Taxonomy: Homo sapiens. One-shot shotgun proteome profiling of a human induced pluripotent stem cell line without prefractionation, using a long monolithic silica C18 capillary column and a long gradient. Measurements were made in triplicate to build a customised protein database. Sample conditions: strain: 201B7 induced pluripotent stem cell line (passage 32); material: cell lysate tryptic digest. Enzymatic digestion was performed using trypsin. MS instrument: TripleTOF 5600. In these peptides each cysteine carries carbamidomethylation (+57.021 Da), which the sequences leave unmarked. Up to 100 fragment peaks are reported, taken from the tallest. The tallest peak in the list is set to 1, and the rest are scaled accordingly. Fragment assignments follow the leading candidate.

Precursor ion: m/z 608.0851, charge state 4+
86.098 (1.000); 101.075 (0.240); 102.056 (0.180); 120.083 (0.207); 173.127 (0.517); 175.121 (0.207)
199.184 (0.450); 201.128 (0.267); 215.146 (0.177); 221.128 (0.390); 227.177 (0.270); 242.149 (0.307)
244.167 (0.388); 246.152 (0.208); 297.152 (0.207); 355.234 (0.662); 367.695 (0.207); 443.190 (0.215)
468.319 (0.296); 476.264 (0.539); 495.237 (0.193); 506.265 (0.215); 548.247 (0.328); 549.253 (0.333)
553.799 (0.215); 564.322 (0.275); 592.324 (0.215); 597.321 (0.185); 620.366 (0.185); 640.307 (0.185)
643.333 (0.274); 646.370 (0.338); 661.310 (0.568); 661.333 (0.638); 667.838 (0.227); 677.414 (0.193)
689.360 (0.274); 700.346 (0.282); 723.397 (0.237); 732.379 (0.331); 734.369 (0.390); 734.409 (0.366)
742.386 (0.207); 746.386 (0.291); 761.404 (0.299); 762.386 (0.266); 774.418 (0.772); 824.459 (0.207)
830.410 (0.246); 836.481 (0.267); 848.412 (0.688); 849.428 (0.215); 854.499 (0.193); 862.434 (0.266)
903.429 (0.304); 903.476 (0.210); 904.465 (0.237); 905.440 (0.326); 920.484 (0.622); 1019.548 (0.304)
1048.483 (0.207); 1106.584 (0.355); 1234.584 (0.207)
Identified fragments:
244.167,y2
734.409,y6
367.695,y6++
920.484,y8
1019.548,y9
1106.584,y10
553.799,y10++
227.177,b2
355.234,b3
468.319,b4
854.499,b8
903.476,y8-NH3
836.481,b8-H2O
199.184,a2
86.098,immonium L/I
102.056,immonium E
Putative peptide: LLQLPSTTIENISVSVHQPQPK (0.90)
Formula: C108H181N29O34 | Cleavages seen: 9 of 21 | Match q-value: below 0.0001 | Protein match: Ubiquitin-associated protein 2 (UBAP2, Q5T6F2) | Residues: 480-501